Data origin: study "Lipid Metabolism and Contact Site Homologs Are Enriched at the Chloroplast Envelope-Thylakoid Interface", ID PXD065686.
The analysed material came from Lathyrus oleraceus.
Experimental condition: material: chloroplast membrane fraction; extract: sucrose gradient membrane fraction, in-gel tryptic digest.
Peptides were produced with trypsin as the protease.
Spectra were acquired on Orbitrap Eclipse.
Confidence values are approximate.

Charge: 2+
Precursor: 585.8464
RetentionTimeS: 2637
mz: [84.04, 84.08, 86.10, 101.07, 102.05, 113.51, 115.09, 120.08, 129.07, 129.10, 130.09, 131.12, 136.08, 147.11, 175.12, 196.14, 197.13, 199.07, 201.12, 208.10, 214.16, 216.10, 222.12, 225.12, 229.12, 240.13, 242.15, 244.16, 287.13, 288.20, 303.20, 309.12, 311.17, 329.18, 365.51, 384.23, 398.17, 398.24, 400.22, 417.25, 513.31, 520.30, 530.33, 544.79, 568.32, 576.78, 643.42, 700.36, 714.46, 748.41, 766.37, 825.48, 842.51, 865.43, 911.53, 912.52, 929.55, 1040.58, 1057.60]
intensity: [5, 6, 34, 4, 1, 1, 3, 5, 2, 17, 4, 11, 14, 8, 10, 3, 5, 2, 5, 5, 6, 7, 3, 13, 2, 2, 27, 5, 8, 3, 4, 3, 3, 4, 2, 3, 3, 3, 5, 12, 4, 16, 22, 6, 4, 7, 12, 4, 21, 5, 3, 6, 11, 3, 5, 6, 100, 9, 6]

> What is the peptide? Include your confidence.
* IQSQAILNGVK [near certain]

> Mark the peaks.
147.11 is y1, 303.20 is y3, 417.25 is y4, 530.33 is y5, 643.42 is y6, 714.46 is y7, 842.51 is y8, 929.55 is y9, 1057.60 is y10, 242.15 is b2, 329.18 is b3, 129.10 is y1-18, 130.09 is y1-17, 400.22 is y4-17, 513.31 is y5-17, 825.48 is y8-17, 911.53 is y9-18, 912.52 is y9-17, 1040.58 is y10-17, 520.30 is y10-18^2, 225.12 is b2-17, 311.17 is b3-18, 214.16 is a2, 216.10 is internal-QS, 287.13 is internal-SQA, 384.23 is internal-LNGV, 398.24 is internal-ILNG, 84.04 is imm Q-17, 84.08 is imm K-17, 86.10 is imm L/I, 101.07 is imm Q

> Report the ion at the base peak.
m/z 929.55 is identified as y9, representing the last 9 residues (SQAILNGVK), charge 1+.

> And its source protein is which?
Uncharacterized protein (KIW84_055675, A0A9D4X133, Pisum sativum), residues 53 to 63.

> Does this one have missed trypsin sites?
No, none.